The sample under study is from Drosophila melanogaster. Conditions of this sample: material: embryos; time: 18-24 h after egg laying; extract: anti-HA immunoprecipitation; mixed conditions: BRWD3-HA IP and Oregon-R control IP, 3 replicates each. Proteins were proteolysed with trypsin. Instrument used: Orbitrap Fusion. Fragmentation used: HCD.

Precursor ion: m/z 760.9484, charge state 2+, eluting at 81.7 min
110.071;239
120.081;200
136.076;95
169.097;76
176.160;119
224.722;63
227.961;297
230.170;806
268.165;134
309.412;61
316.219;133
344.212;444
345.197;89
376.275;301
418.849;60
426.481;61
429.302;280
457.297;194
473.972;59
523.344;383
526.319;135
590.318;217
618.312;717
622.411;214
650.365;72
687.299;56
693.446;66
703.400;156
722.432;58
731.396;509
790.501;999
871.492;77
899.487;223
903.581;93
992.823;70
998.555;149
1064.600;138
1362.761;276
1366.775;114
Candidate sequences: {"(+229.16)-N(+0.98)IC(+57.02)LPAVFK(+229.16)": "high, 85%"}
Chemical formula: C65[13C]8H119N13[15N]2O17S | Error: -1.0 ppm | Intensity explained: 64% | Bond coverage: 7 of 8 | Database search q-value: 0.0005
Peak assignments:
376.275,y1
523.344,y2
622.411,y3
693.446,y4
790.501,y5
903.581,y6
345.197,b1
618.312,b3
731.396,b4
899.487,b6
998.555,b7
590.318,a3
703.400,a4
871.492,a6
169.097,int PA
268.165,int PAV
120.081,F immonium
230.170,cleaved tag